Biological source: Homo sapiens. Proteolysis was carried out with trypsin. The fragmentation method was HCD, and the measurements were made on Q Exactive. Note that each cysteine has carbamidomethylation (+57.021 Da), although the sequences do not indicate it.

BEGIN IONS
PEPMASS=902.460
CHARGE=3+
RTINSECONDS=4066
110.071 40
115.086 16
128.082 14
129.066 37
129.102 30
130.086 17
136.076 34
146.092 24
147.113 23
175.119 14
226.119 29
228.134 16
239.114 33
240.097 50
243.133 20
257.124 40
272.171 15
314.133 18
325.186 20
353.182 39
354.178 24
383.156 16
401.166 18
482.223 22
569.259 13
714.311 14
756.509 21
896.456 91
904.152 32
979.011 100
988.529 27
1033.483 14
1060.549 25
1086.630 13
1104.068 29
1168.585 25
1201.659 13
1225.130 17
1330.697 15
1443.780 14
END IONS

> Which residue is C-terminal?
Lysine [K].

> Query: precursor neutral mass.
That works out to 2704.358 Da: (m/z − 1.00728) × 3.

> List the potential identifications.
QQIESYPTDSILEDQSDQRVIIK 99%

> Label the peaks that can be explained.
129.102 [y_1-H2O], 130.086 [y_1-NH3], 136.076 [imm(Y)], 147.113 [y_1], 239.114 [b_2-H2O], 240.097 [b_2-NH3], 243.133 [internal-IE], 257.124 [b_2], 314.133 [internal-PTD], 353.182 [b_3-NH3], 401.166 [internal-PTDS], 482.223 [b_4-NH3], 569.259 [b_5-NH3], 756.509 [y_6], 896.456 [p-H2O^3+], 979.011 [y_17^2+], 1060.549 [y_18^2+], 1086.630 [y_9], 1104.068 [y_19^2+], 1168.585 [y_20^2+], 1201.659 [y_10], 1225.130 [y_21^2+], 1330.697 [y_11], 1443.780 [y_12]

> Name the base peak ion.
The m/z 979.011 peak is y_17^2+, meaning the last 17 residues (PTDSILEDQSDQRVIIK), charge 2+.

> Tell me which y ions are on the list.
y1, y6, y9, y10, y11, y12, y17, y18, y19, y20 and y21.